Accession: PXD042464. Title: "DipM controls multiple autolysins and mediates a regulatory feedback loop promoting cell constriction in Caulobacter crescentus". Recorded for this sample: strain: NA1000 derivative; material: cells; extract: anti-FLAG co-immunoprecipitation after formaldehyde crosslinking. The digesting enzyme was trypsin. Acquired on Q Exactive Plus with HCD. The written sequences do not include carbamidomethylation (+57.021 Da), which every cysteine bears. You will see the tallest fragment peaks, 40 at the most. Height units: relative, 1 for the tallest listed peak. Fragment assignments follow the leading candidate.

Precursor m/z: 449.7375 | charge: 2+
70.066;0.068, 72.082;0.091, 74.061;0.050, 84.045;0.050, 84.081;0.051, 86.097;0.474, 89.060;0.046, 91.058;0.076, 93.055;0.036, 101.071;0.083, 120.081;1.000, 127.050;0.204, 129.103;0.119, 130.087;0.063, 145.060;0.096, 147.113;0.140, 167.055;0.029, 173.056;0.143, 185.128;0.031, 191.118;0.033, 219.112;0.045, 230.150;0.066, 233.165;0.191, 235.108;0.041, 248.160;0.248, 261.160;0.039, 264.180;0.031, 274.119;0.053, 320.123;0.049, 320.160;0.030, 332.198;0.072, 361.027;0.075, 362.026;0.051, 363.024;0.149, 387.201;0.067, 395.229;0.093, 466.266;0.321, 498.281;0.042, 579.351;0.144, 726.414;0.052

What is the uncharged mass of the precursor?
The expression (m/z − 1.00728) × 2 evaluates to 897.460 Da.

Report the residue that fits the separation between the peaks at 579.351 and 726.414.
The match is phenylalanine (F): gap 147.063, residue mass 147.068.

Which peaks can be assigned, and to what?
* 147.113 = y1
* 248.160 = y2
* 395.229 = y3
* 466.266 = y4
* 579.351 = y5
* 726.414 = y6
* 173.056 = b2
* 320.123 = b3
* 129.103 = y1-H2O
* 130.087 = y1-NH3
* 230.150 = y2-H2O
* 145.060 = a2
* 185.128 = internal IA
* 191.118 = internal AF-CO
* 219.112 = internal AF
* 233.165 = internal FI-CO
* 261.160 = internal FI
* 320.160 = internal AFT
* 332.198 = internal FIA
* 74.061 = Imm-T
* 84.081 = Imm-K-NH3
* 86.097 = Imm-L/I
* 120.081 = Imm-F

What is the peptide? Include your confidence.
GDFIAFTK
ID confidence: 99%

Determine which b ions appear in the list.
b2 and b3.

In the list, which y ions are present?
y1, y2, y3, y4, y5 and y6.